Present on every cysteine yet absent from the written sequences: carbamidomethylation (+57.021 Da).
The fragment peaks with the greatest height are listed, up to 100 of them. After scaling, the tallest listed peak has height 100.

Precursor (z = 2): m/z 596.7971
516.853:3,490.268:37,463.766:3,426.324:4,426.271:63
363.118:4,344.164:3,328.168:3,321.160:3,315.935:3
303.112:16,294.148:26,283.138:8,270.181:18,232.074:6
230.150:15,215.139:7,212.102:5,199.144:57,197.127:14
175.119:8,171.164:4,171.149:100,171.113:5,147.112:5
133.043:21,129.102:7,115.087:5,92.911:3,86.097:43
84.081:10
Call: VVAACAMPVM[+15.9949]K
Certainty: 0.99
Molecular formula: C50H89N13O14S3 | Precursor error: -1.5 ppm | Explained intensity: 80% | Cleavages seen: 5 of 10 | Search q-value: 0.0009 | From protein: NADH-ubiquinone oxidoreductase 75 kDa subunit, mitochondrial (Ndufs1, Q91VD9) | Observed mass: 1191.580 Da | Stretches of unproven order: A4-M7, P8-V9
Peaks accounted for: 84.081 is imm(K-NH3) | 129.102 is y(1)-H2O | 133.043 is imm(C(cam)) | 147.112 is y(1) | 171.113 is VA internal | 171.149 is a(2) | 197.127 is PV internal | 199.144 is b(2) | 230.150 is y(2)-CH4SO | 232.074 is AC internal | 270.181 is b(3) | 294.148 is y(2) | 303.112 is AAC internal | 328.168 is MPV internal | 344.164 is PVM[+15.9949] internal | 426.271 is y(4)-CH4SO | 490.268 is y(4)

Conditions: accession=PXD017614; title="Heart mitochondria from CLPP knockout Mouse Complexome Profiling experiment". This sample is of Mus musculus origin. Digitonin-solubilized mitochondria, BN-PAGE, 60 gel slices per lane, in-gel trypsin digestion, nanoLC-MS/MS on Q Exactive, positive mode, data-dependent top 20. Sample details: material: heart mitochondria; extract: digitonin, BN-PAGE gel slices. Protein cleavage by trypsin. MS instrument: Q Exactive. These are deconvoluted peaks, so an ion of higher charge, the precursor included, can appear at its 1+ m/z.